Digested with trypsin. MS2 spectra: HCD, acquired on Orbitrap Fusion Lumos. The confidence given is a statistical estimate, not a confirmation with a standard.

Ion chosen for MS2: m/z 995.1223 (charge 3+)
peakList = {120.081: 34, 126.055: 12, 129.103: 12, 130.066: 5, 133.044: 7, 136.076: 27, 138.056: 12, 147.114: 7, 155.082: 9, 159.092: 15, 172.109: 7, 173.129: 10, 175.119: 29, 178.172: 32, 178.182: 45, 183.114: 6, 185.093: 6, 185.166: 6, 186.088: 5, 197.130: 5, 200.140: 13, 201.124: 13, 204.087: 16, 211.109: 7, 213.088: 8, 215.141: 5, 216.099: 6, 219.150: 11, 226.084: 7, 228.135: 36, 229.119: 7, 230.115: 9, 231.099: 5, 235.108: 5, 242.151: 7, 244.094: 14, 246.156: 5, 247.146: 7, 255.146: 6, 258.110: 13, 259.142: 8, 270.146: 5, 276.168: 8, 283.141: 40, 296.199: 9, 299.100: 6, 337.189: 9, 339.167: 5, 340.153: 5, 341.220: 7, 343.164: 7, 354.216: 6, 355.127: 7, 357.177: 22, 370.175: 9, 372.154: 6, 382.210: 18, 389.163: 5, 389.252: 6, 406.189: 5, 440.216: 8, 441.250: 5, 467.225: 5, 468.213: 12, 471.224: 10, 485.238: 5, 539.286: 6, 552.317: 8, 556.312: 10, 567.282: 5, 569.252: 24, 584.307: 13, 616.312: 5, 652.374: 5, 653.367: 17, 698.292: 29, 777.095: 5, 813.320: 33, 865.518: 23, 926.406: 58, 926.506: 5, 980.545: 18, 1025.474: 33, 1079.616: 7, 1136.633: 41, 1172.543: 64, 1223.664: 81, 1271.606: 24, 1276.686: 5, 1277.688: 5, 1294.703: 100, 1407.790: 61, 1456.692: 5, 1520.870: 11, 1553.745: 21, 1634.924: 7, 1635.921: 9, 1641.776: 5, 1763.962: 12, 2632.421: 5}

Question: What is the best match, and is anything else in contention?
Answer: LNDSYSC(cam)LGWFSPGQVFVLDEYC(cam)AR - very high

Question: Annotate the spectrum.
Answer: y9 = 1172.543 | y7 = 926.406 | internal PGQ = 283.141 | b2 = 228.135 | F immonium = 120.081 | y8 = 1025.474 | y6 = 813.320 | y5 = 698.292 | y1 = 175.119 | Y immonium = 136.076 | y4 = 569.252 | y10 = 1271.606 | y13 = 1553.745 | internal PGQV = 382.210 | W immonium = 159.092 | a2 = 200.140 | internal SPGQ = 370.175 | C(cam) immonium = 133.044 | b2-NH3 = 211.109 | b3 = 343.164 | y3-NH3 = 389.163 | y12 = 1456.692 | y3 = 406.189 | y2 = 246.156
Further peaks fit a co-eluting peptide: VQENLLASGVDLVTYITR (2+, m/z 996.05): y2 = 276.168 | b3 = 357.177 | y3 = 389.252 | b4 = 471.224 | y4 = 552.317 | b5 = 584.307 | y5 = 653.367 | y7 = 865.518 | y8 = 980.545 | y9 = 1079.616 | y10 = 1136.633 | y11 = 1223.664 | y12 = 1294.703 | y13 = 1407.790 | y14 = 1520.870 | y15 = 1634.924 | y16 = 1763.962